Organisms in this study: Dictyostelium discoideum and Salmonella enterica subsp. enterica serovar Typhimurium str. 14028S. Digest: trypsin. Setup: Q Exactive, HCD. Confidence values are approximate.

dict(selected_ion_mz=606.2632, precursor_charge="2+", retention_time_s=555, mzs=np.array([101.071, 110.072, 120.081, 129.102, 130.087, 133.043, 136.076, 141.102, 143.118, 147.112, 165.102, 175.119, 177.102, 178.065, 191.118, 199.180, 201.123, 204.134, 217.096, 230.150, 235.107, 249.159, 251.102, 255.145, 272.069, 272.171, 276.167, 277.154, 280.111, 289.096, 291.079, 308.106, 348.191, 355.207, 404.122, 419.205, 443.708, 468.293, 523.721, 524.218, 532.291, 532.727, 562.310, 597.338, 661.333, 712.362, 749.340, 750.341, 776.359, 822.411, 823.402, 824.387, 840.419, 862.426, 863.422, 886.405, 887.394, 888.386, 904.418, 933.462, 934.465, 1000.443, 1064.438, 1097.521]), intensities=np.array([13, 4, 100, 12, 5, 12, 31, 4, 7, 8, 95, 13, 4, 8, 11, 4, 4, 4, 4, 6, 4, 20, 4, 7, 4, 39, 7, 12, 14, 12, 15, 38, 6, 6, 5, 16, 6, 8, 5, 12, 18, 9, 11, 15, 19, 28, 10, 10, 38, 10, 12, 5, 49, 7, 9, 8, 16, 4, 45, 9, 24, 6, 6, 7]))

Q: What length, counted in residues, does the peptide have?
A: It contains 9 residues.

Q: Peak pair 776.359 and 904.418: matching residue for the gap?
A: That is a gap of 128.059, so it matches glutamine (Q) (residue mass 128.059).

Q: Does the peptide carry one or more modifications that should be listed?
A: Yes, list carbamidomethylation on C2 and oxidation on M7.

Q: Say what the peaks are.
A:
m/z 175.119: y1 +R
m/z 272.171: y2 +P
m/z 419.205: y3 +M(ox)
m/z 532.291: y4 +L
m/z 661.333: y5 +E
m/z 776.359: y6 +D
m/z 904.418: y7 +Q
m/z 532.727: y8 2+ +C(cam)
m/z 308.106: b2 +FC(cam)
m/z 255.145: y2-NH3
m/z 355.207: y3-CH4SO
m/z 468.293: y4-CH4SO
m/z 597.338: y5-CH4SO
m/z 712.362: y6-CH4SO
m/z 840.419: y7-CH4SO
m/z 886.405: y7-H2O
m/z 887.394: y7-NH3
m/z 443.708: y7-H2O 2+
m/z 1000.443: y8-CH4SO
m/z 523.721: y8-H2O 2+
m/z 524.218: y8-NH3 2+
m/z 280.111: a2
m/z 289.096: int. C(cam)Q
m/z 404.122: int. C(cam)QD
m/z 101.071: Q immonium
m/z 120.081: F immonium
m/z 133.043: C(cam) immonium

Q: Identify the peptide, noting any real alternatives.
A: FC(cam)QDELM(ox)PR
Est. probability: 99%

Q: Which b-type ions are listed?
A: b2.